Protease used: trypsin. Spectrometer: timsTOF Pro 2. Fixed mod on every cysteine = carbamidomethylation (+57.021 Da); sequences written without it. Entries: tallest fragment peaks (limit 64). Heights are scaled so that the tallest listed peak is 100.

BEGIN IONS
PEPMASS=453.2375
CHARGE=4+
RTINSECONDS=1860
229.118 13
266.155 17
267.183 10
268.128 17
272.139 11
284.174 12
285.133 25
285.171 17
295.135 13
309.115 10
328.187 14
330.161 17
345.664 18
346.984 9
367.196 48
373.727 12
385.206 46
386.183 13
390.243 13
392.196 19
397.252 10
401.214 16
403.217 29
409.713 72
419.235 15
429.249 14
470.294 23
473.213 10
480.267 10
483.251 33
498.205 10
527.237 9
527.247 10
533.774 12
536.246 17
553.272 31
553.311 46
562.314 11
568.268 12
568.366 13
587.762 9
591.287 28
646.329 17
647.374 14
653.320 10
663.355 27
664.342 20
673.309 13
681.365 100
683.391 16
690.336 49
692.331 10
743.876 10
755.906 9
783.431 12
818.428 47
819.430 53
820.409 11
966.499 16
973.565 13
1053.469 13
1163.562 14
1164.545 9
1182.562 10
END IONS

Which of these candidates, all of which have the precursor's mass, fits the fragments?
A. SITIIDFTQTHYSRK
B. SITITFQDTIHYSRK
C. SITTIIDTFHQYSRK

Answer: C
Matched fragment ions of the b and y series: 2 for A, 2 for B and 9 for C.

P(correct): 99%
Annotated peaks: b4-H2O at 385.206 | int. TFH at 386.183 | y3 at 390.243 | b4 at 403.217 | y6²⁺ at 409.713 | y7²⁺ at 483.251 | y8²⁺ at 533.774 | y4 at 553.311 | y9²⁺ at 591.287 | y5-H2O at 663.355 | y5-NH3 at 664.342 | y5 at 681.365 | y6 at 818.428 | y9-H2O at 1163.562 | y9-NH3 at 1164.545